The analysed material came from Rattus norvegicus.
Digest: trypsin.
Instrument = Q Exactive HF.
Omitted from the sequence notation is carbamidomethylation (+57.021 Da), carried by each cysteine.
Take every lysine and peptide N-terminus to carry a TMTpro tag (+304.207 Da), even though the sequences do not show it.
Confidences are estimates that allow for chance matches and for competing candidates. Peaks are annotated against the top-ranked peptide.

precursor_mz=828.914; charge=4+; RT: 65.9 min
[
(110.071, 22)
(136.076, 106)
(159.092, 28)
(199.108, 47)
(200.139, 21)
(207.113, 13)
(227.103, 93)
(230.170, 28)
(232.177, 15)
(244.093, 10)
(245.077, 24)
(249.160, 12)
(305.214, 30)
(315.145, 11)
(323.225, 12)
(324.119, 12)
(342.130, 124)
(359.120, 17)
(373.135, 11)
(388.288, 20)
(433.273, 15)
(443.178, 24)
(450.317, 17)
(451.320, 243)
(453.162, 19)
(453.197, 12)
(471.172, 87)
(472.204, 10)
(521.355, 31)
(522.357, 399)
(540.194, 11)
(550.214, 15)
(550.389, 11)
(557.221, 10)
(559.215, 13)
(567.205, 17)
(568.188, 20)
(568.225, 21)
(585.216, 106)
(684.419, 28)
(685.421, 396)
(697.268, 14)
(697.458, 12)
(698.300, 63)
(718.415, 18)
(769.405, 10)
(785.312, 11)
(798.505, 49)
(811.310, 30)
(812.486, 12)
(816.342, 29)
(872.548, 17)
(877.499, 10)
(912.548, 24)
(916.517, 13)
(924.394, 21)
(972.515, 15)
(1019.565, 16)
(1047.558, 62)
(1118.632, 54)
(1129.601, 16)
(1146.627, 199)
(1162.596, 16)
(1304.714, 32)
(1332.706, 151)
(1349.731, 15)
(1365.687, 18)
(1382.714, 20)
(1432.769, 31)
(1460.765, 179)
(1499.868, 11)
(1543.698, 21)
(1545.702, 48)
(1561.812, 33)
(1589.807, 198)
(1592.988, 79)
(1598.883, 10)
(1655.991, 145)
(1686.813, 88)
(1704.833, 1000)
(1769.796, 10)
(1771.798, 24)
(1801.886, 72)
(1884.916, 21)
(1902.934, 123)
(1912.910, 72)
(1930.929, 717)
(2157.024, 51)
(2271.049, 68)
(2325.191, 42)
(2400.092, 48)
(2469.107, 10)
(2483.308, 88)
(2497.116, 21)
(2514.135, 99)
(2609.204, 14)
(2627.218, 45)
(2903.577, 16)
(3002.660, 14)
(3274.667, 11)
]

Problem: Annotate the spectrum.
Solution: y1 +K = 451.320 | y2 +A = 522.357 | y3 +Y = 685.421 | y4 +L = 798.505 | y5 +N = 912.548 | y9 = 1382.714 | b1 +Q = 433.273 | b3 +RE = 718.415 | b5 +PT = 916.517 | b6 +M = 1047.558 | b7 +V = 1146.627 | b8 +W = 1332.706 | b9 +Q = 1460.765 | b10 +E = 1589.807 | b11 +D = 1704.833 | b12 +P = 1801.886 | b13 +E = 1930.929 | b15 +PE = 2157.024 | y9-NH3 = 1365.687 | b7-NH3 = 1129.601 | b11-H2O = 1686.813 | b13-H2O = 1912.910 | b18-H2O = 2497.116 | a6 = 1019.565 | a7 = 1118.632 | a8 = 1304.714 | a9 = 1432.769 | a10 = 1561.812 | a13 = 1902.934 | int(PT) = 199.108 | int(EP) = 227.103 | int(EN) = 244.093 | int(ED) = 245.077 | int(WQ) = 315.145 | int(EDP-H2O) = 324.119 | int(EDP) = 342.130 | int(DEN) = 359.120 | int(QED) = 373.135 | int(PEPE) = 453.197 | int(EDPE) = 471.172 | int(DENL) = 472.204 | int(WQED) = 559.215 | int(PEPED) = 568.225 | int(PEDEN) = 585.216 | int(PEPEDE) = 697.268 | int(PEDENL) = 698.300 | Y immonium = 136.076 | W immonium = 159.092 | whole tag = 305.214

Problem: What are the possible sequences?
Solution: QREPTMVWQEDPEPEDENLYAK - 99%